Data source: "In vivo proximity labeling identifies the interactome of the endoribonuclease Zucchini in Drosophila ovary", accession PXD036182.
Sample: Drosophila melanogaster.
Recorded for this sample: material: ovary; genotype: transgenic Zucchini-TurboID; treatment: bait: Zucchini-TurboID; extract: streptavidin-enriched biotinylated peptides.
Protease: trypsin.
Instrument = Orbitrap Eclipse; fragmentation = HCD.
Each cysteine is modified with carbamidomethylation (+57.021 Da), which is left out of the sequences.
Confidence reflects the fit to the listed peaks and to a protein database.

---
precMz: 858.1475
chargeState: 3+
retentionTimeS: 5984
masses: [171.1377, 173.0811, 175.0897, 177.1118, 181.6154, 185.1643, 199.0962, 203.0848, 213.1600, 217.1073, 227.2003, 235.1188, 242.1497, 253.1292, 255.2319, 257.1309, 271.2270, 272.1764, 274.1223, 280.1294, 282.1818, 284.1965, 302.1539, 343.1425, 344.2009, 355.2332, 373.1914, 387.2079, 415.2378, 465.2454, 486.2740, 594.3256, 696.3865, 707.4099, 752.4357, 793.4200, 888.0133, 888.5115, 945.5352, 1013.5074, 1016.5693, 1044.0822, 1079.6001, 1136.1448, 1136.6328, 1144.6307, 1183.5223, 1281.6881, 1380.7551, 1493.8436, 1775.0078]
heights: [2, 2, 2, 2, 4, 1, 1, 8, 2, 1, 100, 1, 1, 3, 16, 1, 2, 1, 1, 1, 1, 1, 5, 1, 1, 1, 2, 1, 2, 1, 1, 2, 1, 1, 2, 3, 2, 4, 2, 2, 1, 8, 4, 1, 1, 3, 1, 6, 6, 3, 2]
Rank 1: AMVLAPTNPALIVHQAIMVLQWR (prob. 99%)
Modified residues: none
Calculated monoisotopic mass: 2571.4182 Da
Error: +1.0 ppm
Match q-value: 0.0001
Organism: Drosophila melanogaster
Residues whose order the peaks leave open: A1-M2, P6-N8, P9-L11, I17-R23
Assignments:
mz,ion
945.54,y7
1016.57,y8
1144.63,y9
1281.69,y10
1380.76,y11
1493.84,y12
1775.01,y15
888.01,y15^2
1044.08,y18^2
1136.14,y20^2
203.08,b2
302.15,b3
415.24,b4
486.27,b5
1079.60,b11
175.09,a2
282.18,LAP internal
284.20,VLA internal
344.20,MVL internal
594.33,PTNPAL internal
888.51,y15^2 isotope